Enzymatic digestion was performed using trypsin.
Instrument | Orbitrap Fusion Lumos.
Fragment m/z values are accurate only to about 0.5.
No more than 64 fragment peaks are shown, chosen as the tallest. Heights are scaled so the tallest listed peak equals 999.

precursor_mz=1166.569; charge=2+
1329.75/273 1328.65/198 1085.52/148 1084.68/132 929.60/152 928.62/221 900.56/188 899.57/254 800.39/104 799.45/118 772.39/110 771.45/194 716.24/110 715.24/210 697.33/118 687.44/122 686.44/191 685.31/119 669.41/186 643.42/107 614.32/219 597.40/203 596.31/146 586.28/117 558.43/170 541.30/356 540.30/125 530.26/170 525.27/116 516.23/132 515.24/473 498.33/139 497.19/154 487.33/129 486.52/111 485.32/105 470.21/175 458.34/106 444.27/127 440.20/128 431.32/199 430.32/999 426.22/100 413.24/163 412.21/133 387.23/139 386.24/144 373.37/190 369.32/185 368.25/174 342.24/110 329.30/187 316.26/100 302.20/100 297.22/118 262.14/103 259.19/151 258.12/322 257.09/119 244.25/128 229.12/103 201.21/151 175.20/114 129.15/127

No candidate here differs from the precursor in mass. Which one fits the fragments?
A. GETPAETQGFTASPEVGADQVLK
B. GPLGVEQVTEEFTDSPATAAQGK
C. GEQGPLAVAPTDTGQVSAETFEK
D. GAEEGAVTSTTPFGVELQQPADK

Option D, GAEEGAVTSTTPFGVELQQPADK.

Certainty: 99%
Peaks accounted for: y2 262.14, y4 430.32, y5 558.43, y6 686.44, y7 799.45, y8 928.62, y10 1084.68, y12 1328.65, b2 129.15, b3 258.12, b5 444.27, b6 515.24, b7 614.32, b8 715.24, y2-H2O 244.25, y3-NH3 316.26, y4-H2O 412.21, y4-NH3 413.24, y5-H2O 540.30, y5-NH3 541.30, y6-NH3 669.41, b4-H2O 369.32, b5-H2O 426.22, b6-H2O 497.19, b7-H2O 596.31, b8-H2O 697.33, a6 487.33, a7 586.28, y4 M+1 431.32, b6 M+1 516.23, b8 M+1 716.24, y8 M+1 929.60